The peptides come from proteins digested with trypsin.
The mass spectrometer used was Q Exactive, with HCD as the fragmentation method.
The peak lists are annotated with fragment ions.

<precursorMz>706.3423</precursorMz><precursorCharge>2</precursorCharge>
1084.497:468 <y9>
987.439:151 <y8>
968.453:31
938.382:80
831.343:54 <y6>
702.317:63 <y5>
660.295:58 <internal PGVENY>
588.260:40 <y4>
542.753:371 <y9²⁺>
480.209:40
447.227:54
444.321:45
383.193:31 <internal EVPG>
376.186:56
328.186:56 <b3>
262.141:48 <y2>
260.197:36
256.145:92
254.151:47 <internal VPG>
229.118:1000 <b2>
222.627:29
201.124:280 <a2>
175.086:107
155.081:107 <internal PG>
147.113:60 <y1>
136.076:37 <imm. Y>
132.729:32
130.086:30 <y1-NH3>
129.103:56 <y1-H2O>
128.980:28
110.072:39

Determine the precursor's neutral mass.
1410.670 Da. Working: subtract the proton mass 1.00728 from the m/z, then multiply by 2.

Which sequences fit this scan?
VEVPGVENYYDK
How sure: firm

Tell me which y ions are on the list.
y1, y2, y4, y5, y6, y8 and y9.

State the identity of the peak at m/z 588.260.
The ion at m/z 588.260 is y4, corresponding to the last 4 residues (YYDK), charge 1+.

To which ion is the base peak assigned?
Peak m/z 229.118 -> b2: the first 2 residues (VE), charge 1+.

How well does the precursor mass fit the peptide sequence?
We calculate m/z 706.3406, so the error is +2.4 ppm.